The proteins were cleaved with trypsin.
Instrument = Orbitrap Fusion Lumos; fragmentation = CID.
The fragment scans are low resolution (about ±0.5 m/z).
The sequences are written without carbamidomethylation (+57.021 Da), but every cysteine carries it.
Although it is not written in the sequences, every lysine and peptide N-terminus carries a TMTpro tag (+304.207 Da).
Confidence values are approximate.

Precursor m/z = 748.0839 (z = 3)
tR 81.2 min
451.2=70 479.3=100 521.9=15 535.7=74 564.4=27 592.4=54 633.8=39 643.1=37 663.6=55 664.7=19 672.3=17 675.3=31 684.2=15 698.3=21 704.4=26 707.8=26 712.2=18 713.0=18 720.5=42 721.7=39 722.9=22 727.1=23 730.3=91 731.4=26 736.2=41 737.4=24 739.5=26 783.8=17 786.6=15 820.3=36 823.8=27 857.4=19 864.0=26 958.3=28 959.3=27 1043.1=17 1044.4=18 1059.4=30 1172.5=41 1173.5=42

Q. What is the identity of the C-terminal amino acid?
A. R, arginine.

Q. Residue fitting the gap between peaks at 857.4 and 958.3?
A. A difference of 100.9 is observed; it matches threonine (T), residue mass 101.0.

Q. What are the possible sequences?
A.
1. SDALEHLLTTGQGVVLER, probability 0.99

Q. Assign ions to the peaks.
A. 479.3 b6(2+) or a2; 535.7 b7(2+); 592.4 b8(2+); 633.8 b9-18(2+); 643.1 y12(2+) or b9(2+); 672.3 y6; 684.2 b10-18(2+); 712.2 y13(2+); 713.0 b11-18(2+); 820.3 b5; 823.8 y15-18(2+); 857.4 y8; 864.0 b14(2+); 958.3 y9; 1059.4 y10; 1172.5 y11